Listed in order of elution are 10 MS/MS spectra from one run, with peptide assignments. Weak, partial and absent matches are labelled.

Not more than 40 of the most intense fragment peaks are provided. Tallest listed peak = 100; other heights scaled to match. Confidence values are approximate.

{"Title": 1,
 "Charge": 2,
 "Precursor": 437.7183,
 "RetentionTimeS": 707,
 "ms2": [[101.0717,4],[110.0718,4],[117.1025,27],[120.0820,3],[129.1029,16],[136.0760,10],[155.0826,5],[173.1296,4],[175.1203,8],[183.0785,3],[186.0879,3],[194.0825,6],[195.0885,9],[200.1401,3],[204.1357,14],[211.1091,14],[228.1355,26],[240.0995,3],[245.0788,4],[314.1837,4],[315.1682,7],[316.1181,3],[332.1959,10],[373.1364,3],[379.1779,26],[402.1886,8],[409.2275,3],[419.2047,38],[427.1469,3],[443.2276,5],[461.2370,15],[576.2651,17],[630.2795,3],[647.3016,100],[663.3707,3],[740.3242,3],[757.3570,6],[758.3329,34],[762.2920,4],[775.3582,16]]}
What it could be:
* VQADEQGK | 0.99
Mods: none | Elemental formula: C35H59N11O15 | Intensity explained: 70% | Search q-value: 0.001 | Neutral mass: 873.422 Da | Termini: one end was not made by the enzyme
Fragment ions:
| m/z | ion |
|---|---|
| 204.1357 | y2 |
| 332.1959 | y3 |
| 461.2370 | y4 |
| 576.2651 | y5 |
| 647.3016 | y6 |
| 775.3582 | y7 |
| 228.1355 | b2 |
| 129.1029 | y1-H2O |
| 314.1837 | y3-H2O |
| 315.1682 | y3-NH3 |
| 443.2276 | y4-H2O |
| 630.2795 | y6-NH3 |
| 757.3570 | y7-H2O |
| 758.3329 | y7-NH3 |
| 379.1779 | y7-H2O++ |
| 211.1091 | b2-NH3 |
| 200.1401 | a2 |
| 186.0879 | int QG |
| 245.0788 | int DE |
| 316.1181 | int ADE |
| 373.1364 | int DEQ |
| 101.0717 | Imm-Q |

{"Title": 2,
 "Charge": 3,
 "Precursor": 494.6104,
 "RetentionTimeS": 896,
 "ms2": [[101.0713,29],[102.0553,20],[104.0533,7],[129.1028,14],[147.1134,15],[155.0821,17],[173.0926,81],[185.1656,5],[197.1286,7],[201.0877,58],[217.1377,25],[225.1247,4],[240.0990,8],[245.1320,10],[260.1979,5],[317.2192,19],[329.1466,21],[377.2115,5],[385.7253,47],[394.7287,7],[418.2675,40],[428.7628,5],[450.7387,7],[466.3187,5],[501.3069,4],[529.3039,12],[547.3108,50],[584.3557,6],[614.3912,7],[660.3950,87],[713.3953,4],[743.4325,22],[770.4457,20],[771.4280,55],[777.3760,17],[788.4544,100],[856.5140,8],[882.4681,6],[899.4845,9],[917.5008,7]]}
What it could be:
* MIVGQAPAEVGGPVR selected as M+1 | 0.45
Neutral mass: 1480.809 Da (M+1 peak)
Fragment ions:
| m/z | ion |
|---|---|
| 584.3557 | y6 |
| 713.3953 | y7 |
| 245.1320 | b2 |
| 217.1377 | a2 |
| 101.0713 | Imm-Q |
| 102.0553 | Imm-E |
| 104.0533 | Imm-M |

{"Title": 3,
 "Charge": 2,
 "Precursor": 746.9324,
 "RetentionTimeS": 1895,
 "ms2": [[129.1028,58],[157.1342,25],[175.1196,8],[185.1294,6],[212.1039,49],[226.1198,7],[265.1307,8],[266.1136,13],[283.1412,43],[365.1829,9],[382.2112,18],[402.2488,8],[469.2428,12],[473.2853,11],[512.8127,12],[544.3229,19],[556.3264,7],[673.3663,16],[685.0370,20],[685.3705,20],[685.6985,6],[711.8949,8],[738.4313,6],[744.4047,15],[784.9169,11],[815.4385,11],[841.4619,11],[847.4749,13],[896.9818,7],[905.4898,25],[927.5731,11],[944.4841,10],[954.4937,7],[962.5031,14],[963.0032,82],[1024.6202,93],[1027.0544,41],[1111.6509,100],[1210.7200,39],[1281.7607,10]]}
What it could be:
* NPAVSPGLE[+14.0157]QVVLR | 0.40
Neutral mass: 1491.850 Da
Fragment ions:
| m/z | ion |
|---|---|
| 175.1196 | y1 |
| 927.5731 | y8 |
| 1024.6202 | y9 |
| 512.8127 | y9++ |
| 1111.6509 | y10 |
| 556.3264 | y10++ |
| 1210.7200 | y11 |
| 1281.7607 | y12 |
| 212.1039 | b2 |
| 283.1412 | b3 |
| 382.2112 | b4 |
| 469.2428 | b5 |
| 265.1307 | b3-H2O |
| 266.1136 | b3-NH3 |
| 365.1829 | b4-NH3 |

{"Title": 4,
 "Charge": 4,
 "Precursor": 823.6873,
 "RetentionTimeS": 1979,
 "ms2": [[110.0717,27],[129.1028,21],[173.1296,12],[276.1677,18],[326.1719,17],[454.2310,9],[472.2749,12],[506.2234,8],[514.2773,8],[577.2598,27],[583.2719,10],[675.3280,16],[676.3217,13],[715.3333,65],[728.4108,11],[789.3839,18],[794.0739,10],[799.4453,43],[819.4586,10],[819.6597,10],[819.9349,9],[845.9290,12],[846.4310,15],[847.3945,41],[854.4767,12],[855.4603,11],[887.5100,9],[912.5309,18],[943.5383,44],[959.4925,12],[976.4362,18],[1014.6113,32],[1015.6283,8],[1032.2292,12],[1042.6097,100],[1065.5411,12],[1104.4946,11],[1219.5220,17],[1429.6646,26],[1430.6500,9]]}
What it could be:
* EVRAGDIIHDQDVEILNPDLHIATLAPNGR | 0.90
Mods: none | Elemental formula: C142H231N43O47 | Intensity explained: 29% | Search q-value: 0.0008 | Neutral mass: 3290.720 Da | Termini: one end was not made by the enzyme
Fragment ions:
| m/z | ion |
|---|---|
| 514.2773 | y5 |
| 728.4108 | y7 |
| 799.4453 | y8 |
| 912.5309 | y9 |
| 854.4767 | b8 |
| 675.3280 | b12++ |
| 789.3839 | b14++ |
| 845.9290 | b15++ |
| 959.4925 | b17++ |
| 1065.5411 | b19++ |
| 794.0739 | b21+++ |
| 326.1719 | int PDL |
| 110.0717 | Imm-H |
| 846.4310 | b15++ 13C |

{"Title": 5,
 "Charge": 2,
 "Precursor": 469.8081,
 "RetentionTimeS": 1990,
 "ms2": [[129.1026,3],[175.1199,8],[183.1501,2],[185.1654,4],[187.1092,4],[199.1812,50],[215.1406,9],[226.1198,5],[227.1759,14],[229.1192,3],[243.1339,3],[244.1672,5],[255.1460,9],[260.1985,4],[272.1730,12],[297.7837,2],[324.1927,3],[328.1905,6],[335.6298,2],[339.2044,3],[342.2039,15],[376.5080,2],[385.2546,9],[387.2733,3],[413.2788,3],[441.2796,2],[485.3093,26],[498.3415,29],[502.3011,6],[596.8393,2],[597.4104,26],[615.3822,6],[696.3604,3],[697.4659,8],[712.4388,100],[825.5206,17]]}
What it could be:
* LLDVLIPR | 0.99
Mods: none | Elemental formula: C44H79N11O11 | Intensity explained: 74% | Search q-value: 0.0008 | Neutral mass: 937.602 Da | Termini: one end was not made by the enzyme
Fragment ions:
| m/z | ion |
|---|---|
| 175.1199 | y1 |
| 272.1730 | y2 |
| 385.2546 | y3 |
| 498.3415 | y4 |
| 597.4104 | y5 |
| 712.4388 | y6 |
| 825.5206 | y7 |
| 227.1759 | b2 |
| 342.2039 | b3 |
| 255.1460 | y2-NH3 |
| 324.1927 | b3-H2O |
| 199.1812 | a2 |
| 229.1192 | int LD |
| 328.1905 | int LDV |

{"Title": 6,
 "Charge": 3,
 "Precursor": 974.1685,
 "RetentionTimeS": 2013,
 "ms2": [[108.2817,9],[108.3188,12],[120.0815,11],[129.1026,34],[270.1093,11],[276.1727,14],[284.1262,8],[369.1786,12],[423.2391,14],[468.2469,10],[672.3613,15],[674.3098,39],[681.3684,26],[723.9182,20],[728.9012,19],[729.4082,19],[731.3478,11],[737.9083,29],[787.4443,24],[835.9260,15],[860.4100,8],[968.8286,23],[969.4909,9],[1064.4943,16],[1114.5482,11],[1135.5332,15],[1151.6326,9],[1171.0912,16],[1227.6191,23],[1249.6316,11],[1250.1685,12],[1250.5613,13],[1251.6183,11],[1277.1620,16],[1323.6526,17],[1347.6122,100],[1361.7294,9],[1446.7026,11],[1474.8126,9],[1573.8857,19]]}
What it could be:
* FKFPIRTTPEGSIVPDAGFETGT[-18.0106]DDLK | 0.10
* FKFPIRTTPEGSIVPDAGFET[-18.0106]GTDDLK | 0.10
* FKFPIRTTPEGSIVPDAGFETGTD[-18.0106]DLK | 0.05
* FKFPIRTTPEGSIVPDAGFETGTDD[-18.0106]LK | 0.05
Positional isomers that this scan does not fully resolve.
Neutral mass: 2919.484 Da
Fragment ions under the best match:
| m/z | ion |
|---|---|
| 860.4100 | y8 |
| 1064.4943 | y10 |
| 1135.5332 | y11 |
| 1250.5613 | y12 |
| 1347.6122 | y13 |
| 674.3098 | y13++ |
| 1249.6316 | y24++ |
| 276.1727 | b2 |
| 423.2391 | b3 |
| 1361.7294 | b12 |
| 681.3684 | b12++ |
| 1474.8126 | b13 |
| 737.9083 | b13++ |
| 1573.8857 | b14 |
| 787.4443 | b14++ |
| 129.1026 | y1-H2O |
| 672.3613 | b12-H2O++ |
| 728.9012 | b13-H2O++ |
| 284.1262 | int PEG |
| 120.0815 | Imm-F |
| 729.4082 | b13-H2O++ 13C |

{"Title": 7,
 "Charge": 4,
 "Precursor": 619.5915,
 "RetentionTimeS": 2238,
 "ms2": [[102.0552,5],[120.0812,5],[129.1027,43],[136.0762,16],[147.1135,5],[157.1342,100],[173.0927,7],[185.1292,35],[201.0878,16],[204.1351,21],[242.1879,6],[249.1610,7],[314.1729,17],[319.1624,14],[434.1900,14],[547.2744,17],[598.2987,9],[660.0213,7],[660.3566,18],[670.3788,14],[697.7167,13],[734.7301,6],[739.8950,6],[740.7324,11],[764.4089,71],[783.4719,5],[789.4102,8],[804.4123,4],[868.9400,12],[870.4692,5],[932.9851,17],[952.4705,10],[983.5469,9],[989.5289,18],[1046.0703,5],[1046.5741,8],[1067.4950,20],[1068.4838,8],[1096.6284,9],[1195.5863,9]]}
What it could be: unassigned
Neutral mass: 2474.337 Da

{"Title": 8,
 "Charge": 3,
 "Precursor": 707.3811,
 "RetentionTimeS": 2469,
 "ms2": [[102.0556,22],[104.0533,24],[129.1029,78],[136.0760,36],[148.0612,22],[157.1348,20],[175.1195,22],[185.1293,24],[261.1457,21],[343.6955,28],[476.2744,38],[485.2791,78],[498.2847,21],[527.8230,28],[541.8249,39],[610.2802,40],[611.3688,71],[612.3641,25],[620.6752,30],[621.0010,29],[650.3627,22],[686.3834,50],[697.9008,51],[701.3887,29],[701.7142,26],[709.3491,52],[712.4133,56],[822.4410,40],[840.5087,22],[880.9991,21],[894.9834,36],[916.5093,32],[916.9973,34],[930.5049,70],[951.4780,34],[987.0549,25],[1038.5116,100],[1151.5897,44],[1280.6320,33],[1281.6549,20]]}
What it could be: not identified
Neutral mass: 2119.121 Da

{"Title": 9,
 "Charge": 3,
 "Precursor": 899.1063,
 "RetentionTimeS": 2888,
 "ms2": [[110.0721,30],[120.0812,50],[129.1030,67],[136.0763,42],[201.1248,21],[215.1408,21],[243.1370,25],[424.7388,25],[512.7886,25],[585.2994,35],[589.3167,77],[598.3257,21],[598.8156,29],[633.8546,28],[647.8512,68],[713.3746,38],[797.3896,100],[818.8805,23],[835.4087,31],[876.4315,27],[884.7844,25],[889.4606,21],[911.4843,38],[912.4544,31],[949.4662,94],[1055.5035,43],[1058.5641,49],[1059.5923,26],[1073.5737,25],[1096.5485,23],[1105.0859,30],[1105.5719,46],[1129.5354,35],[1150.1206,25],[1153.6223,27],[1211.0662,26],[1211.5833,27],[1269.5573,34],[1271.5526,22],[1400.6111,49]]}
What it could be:
* TLDMRELAKHVMEDLDPDFYQK selected as M+1 | 0.90
Mods: none | Elemental formula: C118H184N30O38S2 | Intensity explained: 63% | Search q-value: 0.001 | Neutral mass: 2694.297 Da (M+1 peak)
Fragment ions:
| m/z | ion |
|---|---|
| 585.2994 | y4 |
| 797.3896 | y6 |
| 1269.5573 | y10 |
| 1400.6111 | y11 |
| 818.8805 | y13++ |
| 215.1408 | b2 |
| 1058.5641 | b9 |
| 598.3257 | b10++ |
| 647.8512 | b11++ |
| 713.3746 | b12++ |
| 835.4087 | b14++ |
| 949.4662 | b16++ |
| 1055.5035 | b18++ |
| 129.1030 | y1-H2O |
| 912.4544 | b8-H2O |
| 589.3167 | b10-H2O++ |
| 243.1370 | int EL |
| 110.0721 | Imm-H |
| 120.0812 | Imm-F |
| 136.0763 | Imm-Y |

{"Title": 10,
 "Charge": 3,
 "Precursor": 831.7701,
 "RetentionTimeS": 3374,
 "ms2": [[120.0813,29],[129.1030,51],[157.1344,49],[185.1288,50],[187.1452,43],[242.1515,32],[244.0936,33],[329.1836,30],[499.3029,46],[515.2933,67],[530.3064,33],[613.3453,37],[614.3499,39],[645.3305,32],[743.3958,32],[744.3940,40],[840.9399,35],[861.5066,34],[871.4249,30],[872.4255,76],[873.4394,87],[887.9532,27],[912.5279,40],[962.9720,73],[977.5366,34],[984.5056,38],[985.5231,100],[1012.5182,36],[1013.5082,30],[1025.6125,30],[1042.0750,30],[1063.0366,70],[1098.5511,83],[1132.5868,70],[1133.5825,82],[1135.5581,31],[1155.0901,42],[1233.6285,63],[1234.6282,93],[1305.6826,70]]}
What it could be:
* AILATVDELPTLVFDEVDAGIGGR with a sodium ion in place of a proton (+21.982 Da); the site is not settled | 0.40
Neutral mass: 2492.288 Da
Fragment ions:
| m/z | ion |
|---|---|
| 530.3064 | y6 |
| 645.3305 | y7 |
| 744.3940 | y8 |
| 873.4394 | y9 |
| 1135.5581 | y11 |
| 1234.6282 | y12 |
| 962.9720 | y18++ |
| 1012.5182 | y19++ |
| 1063.0366 | y20++ |
| 1098.5511 | y21++ |
| 1155.0901 | y22++ |
| 185.1288 | b2 |
| 157.1344 | a2 |
| 242.1515 | int AGI |
| 244.0936 | int DAG |
| 120.0813 | Imm-F |

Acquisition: Taxon: Desulfofundulus sp. TPOSR. Cell pellets sonicated in Tris-HCl, reduced (DTT), denatured (urea), alkylated (acrylamide), protein aggregation capture on magnetic beads, trypsin digestion, C8 cleanup; nanoLC C18 50 min gradient, Orbitrap Exploris 480 MS/MS, label-free quantification. Conditions of this sample: strain: TPOSR (DSM 110707); genome: GCF_011393055.1; material: cells; treatment: lactate (20 mM) as electron donor; time: mid-exponential phase. Protein digestion was performed with trypsin. Measured on Orbitrap Exploris 480 (HCD).